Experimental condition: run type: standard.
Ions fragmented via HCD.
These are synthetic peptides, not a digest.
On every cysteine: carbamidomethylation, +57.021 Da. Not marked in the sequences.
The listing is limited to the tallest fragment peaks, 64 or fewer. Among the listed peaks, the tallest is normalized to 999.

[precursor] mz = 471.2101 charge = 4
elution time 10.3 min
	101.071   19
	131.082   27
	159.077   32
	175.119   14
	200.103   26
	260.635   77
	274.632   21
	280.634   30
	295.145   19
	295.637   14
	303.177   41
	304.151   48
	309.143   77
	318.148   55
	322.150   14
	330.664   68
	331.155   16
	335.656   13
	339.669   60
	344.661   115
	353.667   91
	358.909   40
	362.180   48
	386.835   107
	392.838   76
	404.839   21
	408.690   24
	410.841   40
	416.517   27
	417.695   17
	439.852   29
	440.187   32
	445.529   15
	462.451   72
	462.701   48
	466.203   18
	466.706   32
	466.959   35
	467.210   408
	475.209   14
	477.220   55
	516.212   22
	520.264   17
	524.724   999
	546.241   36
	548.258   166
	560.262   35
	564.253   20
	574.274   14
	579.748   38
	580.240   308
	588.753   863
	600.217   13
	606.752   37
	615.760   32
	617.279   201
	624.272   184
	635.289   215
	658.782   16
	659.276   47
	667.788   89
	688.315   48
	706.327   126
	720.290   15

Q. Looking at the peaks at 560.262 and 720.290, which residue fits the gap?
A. Gap: 160.028 | Match: cysteine (C) with carbamidomethylation | Residue mass: 160.031

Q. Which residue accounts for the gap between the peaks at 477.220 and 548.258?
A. Between the peaks lies a gap of 71.038, matching alanine (A), for which the residue mass is 71.037.

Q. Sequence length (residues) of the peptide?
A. Residue count: 19.

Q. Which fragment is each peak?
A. 175.12: y1 +R, 303.18: y3 +GA, 560.26: y5 +PC, 280.63: y5^2, 720.29: y6 +C, 467.21: y8^2 +GR, 524.72: y9^2 +D, 588.75: y10^2 +Q, 392.84: y10^3, 624.27: y11^2 +A, 416.52: y11^3, 667.79: y12^2 +S, 445.53: y12^3, 477.22: b6, 548.26: b7 +A, 274.63: b7^2, 635.29: b8 +S, 318.15: b8^2, 706.33: b9 +A, 353.67: b9^2, 417.70: b10^2 +Q, 475.21: b11^2 +D, 516.21: y9-NH3^2, 579.75: y10-H2O^2, 580.24: y10-NH3^2, 615.76: y11-NH3^2, 658.78: y12-H2O^2, 659.28: y12-NH3^2, 331.16: b4-H2O, 617.28: b8-H2O, 309.14: b8-H2O^2, 688.32: b9-H2O, 344.66: b9-H2O^2, 408.69: b10-H2O^2, 466.20: b11-H2O^2, 520.26: a7, 466.71: precursor-H2O^4, 131.08: AS-CO internal, 159.08: AS internal, 200.10: AQ internal, 101.07: imm. Q, 466.96: precursor-H2O^4 isotope

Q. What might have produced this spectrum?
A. GPHGGAASAQDGRCPCGAR, probability 0.99

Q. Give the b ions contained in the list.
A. b6, b7, b8, b9, b10 and b11.

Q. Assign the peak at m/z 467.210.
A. The peak at m/z 467.210 comes from y8^2, that is, the last 8 residues (GRCPCGAR), charge 2+.